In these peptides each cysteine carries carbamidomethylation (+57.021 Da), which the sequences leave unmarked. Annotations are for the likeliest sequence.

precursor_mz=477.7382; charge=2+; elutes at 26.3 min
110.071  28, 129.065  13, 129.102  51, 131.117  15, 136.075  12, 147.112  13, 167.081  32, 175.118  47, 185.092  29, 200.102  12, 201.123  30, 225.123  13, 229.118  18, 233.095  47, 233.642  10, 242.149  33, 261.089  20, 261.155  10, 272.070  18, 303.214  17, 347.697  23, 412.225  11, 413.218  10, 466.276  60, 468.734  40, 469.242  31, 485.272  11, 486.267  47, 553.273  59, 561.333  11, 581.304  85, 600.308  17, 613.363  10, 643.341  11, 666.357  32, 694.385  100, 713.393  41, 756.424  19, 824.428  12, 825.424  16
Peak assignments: 175.118: y1, 303.214: y2, 466.276: y3, 581.304: y4, 694.385: y5, 347.697: y5++, 825.424: y6, 413.218: y6++, 261.089: b2, 233.095: a2, 468.734: precursor-H2O++, 201.123: internal LD-CO, 229.118: internal LD, 136.075: imm Y
Sequence: EMLDYKR - secure, 99%
PTMs: none; Explained intensity: 47%; Bond coverage: 6 of 6; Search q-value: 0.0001; Source protein: UBX domain-containing protein 4 (UBXN4, Q92575); Taxon: Homo sapiens; Precursor neutral mass: 953.462 Da

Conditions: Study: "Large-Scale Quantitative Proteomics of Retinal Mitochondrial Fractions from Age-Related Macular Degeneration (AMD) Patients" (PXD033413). The sample derives from Homo sapiens. The sample: material: retinal pigment epithelium, organelle-enriched fraction; clinical group: early AMD (Minnesota Grading System stage 2). Digestion enzyme: trypsin. The instrument used was Orbitrap Fusion Lumos.